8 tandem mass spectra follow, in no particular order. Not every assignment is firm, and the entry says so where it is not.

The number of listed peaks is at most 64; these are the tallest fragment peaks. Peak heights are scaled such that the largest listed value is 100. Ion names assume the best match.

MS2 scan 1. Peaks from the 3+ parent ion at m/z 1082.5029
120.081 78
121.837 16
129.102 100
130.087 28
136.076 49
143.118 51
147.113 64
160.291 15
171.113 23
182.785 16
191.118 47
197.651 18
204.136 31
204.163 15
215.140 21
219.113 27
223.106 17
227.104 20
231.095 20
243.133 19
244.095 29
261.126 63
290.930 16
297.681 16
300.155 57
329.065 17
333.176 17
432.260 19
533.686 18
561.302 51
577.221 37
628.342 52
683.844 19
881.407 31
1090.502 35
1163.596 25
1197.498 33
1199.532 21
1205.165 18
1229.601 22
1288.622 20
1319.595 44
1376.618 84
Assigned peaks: {"147.11": "y1", "432.26": "y3", "561.30": "y4", "1090.50": "y9", "1319.60": "y12", "1376.62": "y13", "219.11": "b2", "577.22": "b5", "1197.50": "b11", "129.10": "y1-H2O", "130.09": "y1-NH3", "191.12": "a2", "300.16": "internal-IGE", "120.08": "immonium F"}
Best hit: AFNEDPDTHAVIM[Oxidation]IGEIGGTAEEEAAEWVK
Posterior probability: 90%
Close rivals: none found
PTMs: oxidation on M13 | Molecular formula: C141H213N35O51S | Taxon: Bacillus subtilis

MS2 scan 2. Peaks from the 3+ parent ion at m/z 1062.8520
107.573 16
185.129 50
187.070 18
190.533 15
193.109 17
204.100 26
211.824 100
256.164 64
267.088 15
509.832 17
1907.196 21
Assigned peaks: {"204.10": "y2", "185.13": "b2", "256.16": "b3", "187.07": "y2-NH3"}
Best hit: LAALGADIERVNDESASEQENKEVVSDLNA
Posterior probability: 60%
Close rivals: none found

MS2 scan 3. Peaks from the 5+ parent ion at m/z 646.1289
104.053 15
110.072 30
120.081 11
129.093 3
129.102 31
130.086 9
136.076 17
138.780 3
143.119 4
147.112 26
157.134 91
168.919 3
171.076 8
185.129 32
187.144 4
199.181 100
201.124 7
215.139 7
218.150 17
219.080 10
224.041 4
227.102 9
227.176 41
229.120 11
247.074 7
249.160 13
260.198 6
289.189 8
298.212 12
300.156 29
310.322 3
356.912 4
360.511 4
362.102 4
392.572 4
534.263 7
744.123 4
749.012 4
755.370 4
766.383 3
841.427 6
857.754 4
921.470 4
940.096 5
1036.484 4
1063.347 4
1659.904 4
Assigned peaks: {"147.11": "y1", "218.15": "y2", "289.19": "y3", "921.47": "y16++", "766.38": "y20+++", "227.18": "b2", "298.21": "b3", "129.10": "y1-H2O", "130.09": "y1-NH3", "201.12": "y2-NH3", "199.18": "a2", "157.13": "internal-IA-CO", "185.13": "internal-IA", "187.14": "internal-TL-CO", "215.14": "internal-TL", "219.08": "internal-DM-CO", "229.12": "internal-ID", "247.07": "internal-DM", "300.16": "internal-AID", "362.10": "internal-DMD", "104.05": "immonium M", "110.07": "immonium H"}
Best hit: LIAIDMDGTLLNDHHEVTEEVRDALHAAK
Posterior probability: 90%
Close rivals: none found
PTMs: none | Molecular formula: C138H224N40O47S | Taxon: Bacillus subtilis

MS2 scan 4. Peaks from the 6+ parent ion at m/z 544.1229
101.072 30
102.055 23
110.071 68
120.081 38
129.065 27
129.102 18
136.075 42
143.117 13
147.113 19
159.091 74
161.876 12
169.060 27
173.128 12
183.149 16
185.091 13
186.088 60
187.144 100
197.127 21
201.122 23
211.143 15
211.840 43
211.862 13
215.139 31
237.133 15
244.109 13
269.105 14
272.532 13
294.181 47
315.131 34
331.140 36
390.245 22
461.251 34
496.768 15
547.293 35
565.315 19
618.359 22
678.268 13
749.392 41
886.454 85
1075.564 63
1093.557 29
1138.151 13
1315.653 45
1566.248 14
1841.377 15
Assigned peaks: {"147.11": "y1", "390.25": "y3", "618.36": "y5", "749.39": "y6", "886.45": "y7", "1315.65": "y11", "565.32": "b5", "461.25": "b8++", "496.77": "b9++", "1093.56": "b10", "547.29": "b10++", "129.10": "y1-H2O", "1075.56": "b10-H2O", "143.12": "a2", "173.13": "internal-IS-CO", "183.15": "internal-PL-CO", "186.09": "internal-GQ", "187.14": "internal-LT-CO", "197.13": "internal-LT-H2O", "201.12": "internal-IS", "211.14": "internal-PL", "215.14": "internal-LT", "237.13": "internal-VH", "244.11": "internal-GW", "269.11": "internal-HM", "315.13": "internal-QDA", "331.14": "internal-SGW", "101.07": "immonium Q", "102.06": "immonium E", "110.07": "immonium H", "159.09": "immonium W"}
Best hit: IGRTHLQDATPLTLGQEISGWVHMLDRSK
Posterior probability: 90%
Close rivals: none found
PTMs: none | Molecular formula: C142H231N43O43S | Taxon: Bacillus subtilis

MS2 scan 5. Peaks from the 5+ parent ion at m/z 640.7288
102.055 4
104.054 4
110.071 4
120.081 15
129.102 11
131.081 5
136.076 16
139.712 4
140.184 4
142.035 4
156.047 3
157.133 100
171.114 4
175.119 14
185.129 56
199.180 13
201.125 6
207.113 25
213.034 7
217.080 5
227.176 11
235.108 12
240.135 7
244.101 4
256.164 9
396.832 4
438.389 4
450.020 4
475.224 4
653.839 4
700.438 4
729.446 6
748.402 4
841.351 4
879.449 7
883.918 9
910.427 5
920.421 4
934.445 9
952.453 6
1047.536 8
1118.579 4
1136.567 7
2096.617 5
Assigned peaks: {"175.12": "y1", "883.92": "y16++", "185.13": "b2", "256.16": "b3", "748.40": "b9", "879.45": "b10", "910.43": "y17-H2O++", "1118.58": "b13-H2O", "157.13": "a2", "171.11": "internal-AV", "199.18": "internal-LL-CO", "201.13": "internal-SL", "217.08": "internal-SE", "227.18": "internal-LL", "102.06": "immonium E", "104.05": "immonium M", "110.07": "immonium H", "136.08": "immonium Y"}
Best hit: ALAAGGHAVMLGSLLAGTSESPGETEIYQGRR
Posterior probability: 60%
Close rivals: none found

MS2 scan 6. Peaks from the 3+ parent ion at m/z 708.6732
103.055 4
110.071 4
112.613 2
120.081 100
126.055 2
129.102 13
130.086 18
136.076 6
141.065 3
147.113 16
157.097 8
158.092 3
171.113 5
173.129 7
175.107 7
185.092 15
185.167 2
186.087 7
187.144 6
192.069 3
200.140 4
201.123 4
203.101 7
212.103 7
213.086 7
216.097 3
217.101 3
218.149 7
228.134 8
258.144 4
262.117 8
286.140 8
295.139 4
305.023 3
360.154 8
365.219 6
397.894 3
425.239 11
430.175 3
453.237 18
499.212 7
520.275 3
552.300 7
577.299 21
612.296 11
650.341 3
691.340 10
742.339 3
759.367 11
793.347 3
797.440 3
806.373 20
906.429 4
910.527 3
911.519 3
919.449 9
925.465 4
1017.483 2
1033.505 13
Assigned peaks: {"147.11": "y1", "218.15": "y2", "365.22": "y3", "577.30": "y5", "691.34": "y6", "806.37": "y7", "919.45": "y8", "1033.51": "y9", "612.30": "b6", "759.37": "b7", "906.43": "b8", "129.10": "y1-H2O", "130.09": "y1-NH3", "200.14": "y2-H2O", "201.12": "y2-NH3", "742.34": "b7-NH3", "158.09": "internal-NA-CO", "185.09": "internal-PD-CO", "186.09": "internal-NA", "212.10": "internal-PN", "213.09": "internal-PD", "216.10": "internal-NT", "228.13": "internal-NL", "262.12": "internal-FN", "360.15": "internal-PDF", "499.21": "internal-PNTAD", "120.08": "immonium F"}
Best hit: LPNTADFFNANLDNPDFAK
Posterior probability: 99%
Close rivals: none found
PTMs: none | Molecular formula: C96H138N24O31 | Taxon: Bacillus subtilis

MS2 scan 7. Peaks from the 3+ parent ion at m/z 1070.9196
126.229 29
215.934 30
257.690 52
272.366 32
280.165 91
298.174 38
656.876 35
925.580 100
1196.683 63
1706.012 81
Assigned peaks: {"925.58": "y8", "1196.68": "y11", "1706.01": "y16", "280.17": "internal-PVT-H2O", "298.17": "internal-PVT"}
Best hit: IGM[Oxidation]TQVFAENGDLIPVTVIEAAPNVVLQKK
Posterior probability: 60%
Close rivals: none found

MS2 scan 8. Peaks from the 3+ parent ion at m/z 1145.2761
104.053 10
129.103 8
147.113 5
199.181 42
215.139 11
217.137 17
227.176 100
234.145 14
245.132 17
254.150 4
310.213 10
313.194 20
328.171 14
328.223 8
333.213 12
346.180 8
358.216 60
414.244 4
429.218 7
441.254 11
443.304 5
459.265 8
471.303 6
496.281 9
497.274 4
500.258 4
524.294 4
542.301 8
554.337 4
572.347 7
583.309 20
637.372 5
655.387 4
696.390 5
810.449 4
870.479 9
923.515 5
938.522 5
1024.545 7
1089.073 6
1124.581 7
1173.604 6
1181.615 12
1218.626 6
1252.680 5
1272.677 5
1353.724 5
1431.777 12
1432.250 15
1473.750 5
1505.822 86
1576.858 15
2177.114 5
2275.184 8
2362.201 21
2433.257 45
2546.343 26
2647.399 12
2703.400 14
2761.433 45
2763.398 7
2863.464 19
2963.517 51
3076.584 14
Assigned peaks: {"147.11": "y1", "234.15": "y2", "333.21": "y3", "496.28": "y4", "583.31": "y5", "696.39": "y6", "938.52": "y8", "1124.58": "y10", "1252.68": "y11", "1505.82": "y14", "1576.86": "y15", "2275.18": "y22", "2362.20": "y23", "1181.62": "y23++", "2433.26": "y24", "2546.34": "y25", "2647.40": "y26", "2761.43": "y28", "2963.52": "y30", "3076.58": "y31", "227.18": "b2", "358.22": "b3", "471.30": "b4", "572.35": "b5", "129.10": "y1-H2O", "1473.75": "y30-NH3++", "554.34": "b5-H2O", "655.39": "b6-H2O", "870.48": "b9-H2O", "199.18": "a2", "443.30": "a4", "215.14": "internal-LT", "217.14": "internal-LM-CO", "245.13": "internal-LM", "254.15": "internal-PGV", "328.17": "internal-MLT-H2O", "346.18": "internal-MLT", "459.27": "internal-LMLT", "104.05": "immonium M"}
Best hit: LLMLTTGGTIASVEGENGLAPGVKADELLSYVSK
Posterior probability: 99%
Close rivals: none found
PTMs: none | Molecular formula: C151H253N37O51S | Taxon: Bacillus subtilis

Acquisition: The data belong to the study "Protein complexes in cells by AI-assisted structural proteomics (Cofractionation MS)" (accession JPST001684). The sample analysed here came from Bacillus subtilis subsp. subtilis str. 168. The study maps protein–protein interactions in Bacillus subtilis by combining in-cell crosslinking MS, co-fractionation MS and AlphaFold-Multimer structure prediction. In this co-fractionation dataset, lysates of cells crosslinked in vivo with DSSO and of untreated cells (three replicates each) were separated by size exclusion chromatography and fractions analysed by label-free LC-MS/MS to compare co-elution profiles. Protease for the digest: trypsin. Recorded on Q Exactive.